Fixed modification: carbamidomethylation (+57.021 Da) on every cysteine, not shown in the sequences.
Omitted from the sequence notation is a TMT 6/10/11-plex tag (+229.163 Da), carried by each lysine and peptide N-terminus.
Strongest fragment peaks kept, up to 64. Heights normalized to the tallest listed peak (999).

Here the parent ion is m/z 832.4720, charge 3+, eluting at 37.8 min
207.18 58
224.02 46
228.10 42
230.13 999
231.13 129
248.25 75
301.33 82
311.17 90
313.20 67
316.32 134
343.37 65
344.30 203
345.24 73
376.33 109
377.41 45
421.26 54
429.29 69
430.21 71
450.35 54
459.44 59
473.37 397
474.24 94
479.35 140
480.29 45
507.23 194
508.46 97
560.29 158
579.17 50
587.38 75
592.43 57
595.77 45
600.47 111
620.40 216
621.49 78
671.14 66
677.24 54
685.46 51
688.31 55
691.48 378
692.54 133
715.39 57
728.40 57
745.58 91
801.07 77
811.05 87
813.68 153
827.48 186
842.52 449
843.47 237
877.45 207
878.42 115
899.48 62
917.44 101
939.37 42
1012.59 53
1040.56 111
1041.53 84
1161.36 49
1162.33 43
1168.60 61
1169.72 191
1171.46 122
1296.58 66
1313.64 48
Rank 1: NYLAWYQQKPGQSPK - confident, 99%
Mods: only the fixed ones
Elemental formula: C108[13C]12H182N25[15N]3O29
Error: +0.0 ppm
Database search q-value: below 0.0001
Neutral mass: 2494.394 Da
Residues whose order the peaks leave open: none
Peak identities: 316.32 is a(1), 344.30 is b(1), 376.33 is y(1), 473.37 is y(2), 474.24 is y(2) isotope, 479.35 is a(2), 507.23 is b(2), 560.29 is y(3), 592.43 is a(3), 600.47 is y(7)²⁺, 620.40 is b(3), 621.49 is b(3) isotope, 688.31 is y(4), 691.48 is b(4), 692.54 is b(4) isotope, 745.58 is y(5), 801.07 is y(10)-H2O²⁺, 827.48 is b(9)²⁺, 842.52 is y(6), 843.47 is y(6) isotope, 877.45 is b(5), 878.42 is b(5) isotope, 1040.56 is b(6), 1041.53 is b(6) isotope, 1168.60 is b(7), 1296.58 is b(8)

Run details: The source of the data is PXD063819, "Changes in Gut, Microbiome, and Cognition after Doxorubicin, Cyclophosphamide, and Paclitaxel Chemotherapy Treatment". Taxon: Mus musculus. Mice were treated with chemotherapy (doxorubicin, cyclophosphamide and paclitaxel) to relate intestinal inflammation, gut microbiome changes and cognitive changes. Proteins were quantified in one TMT multiplex combining treated and control samples, split into basic-pH super-fractions. Enzyme: trypsin. Instrument used: Orbitrap Eclipse. MS2 resolution: low (0.5 m/z tolerance).